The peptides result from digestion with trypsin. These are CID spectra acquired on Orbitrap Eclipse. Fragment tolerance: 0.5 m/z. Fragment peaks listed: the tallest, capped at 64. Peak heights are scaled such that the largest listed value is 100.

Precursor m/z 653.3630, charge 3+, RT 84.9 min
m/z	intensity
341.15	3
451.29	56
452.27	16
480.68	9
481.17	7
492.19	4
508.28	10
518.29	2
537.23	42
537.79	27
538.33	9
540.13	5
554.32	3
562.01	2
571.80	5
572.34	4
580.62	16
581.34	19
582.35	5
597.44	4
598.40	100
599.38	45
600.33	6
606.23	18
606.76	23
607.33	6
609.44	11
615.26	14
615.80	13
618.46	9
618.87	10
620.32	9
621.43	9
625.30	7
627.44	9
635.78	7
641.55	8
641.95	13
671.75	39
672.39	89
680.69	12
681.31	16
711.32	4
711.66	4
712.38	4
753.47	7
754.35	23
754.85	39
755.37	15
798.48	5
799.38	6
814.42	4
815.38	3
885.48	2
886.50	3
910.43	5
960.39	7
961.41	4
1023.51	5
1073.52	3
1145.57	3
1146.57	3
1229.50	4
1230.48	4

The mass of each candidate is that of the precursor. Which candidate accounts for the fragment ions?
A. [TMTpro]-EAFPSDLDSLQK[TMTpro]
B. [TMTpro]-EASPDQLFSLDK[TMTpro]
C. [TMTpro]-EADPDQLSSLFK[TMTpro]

Answer: C

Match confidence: 99%
Peak assignments: 451.29 -> y1, 598.40 -> y2, 711.66 -> y3, 798.48 -> y4, 885.48 -> y5, 621.43 -> y8^2, 620.32 -> b3, 960.39 -> b6, 480.68 -> b6^2, 1073.52 -> b7, 537.23 -> b7^2, 681.31 -> b10^2, 754.85 -> b11^2, 814.42 -> b5-H2O, 571.80 -> b8-H2O^2, 615.26 -> b9-H2O^2, 671.75 -> b10-H2O^2, 452.27 -> y1 M+1, 599.38 -> y2 M+1, 815.38 -> b5-H2O M+1, 961.41 -> b6 M+1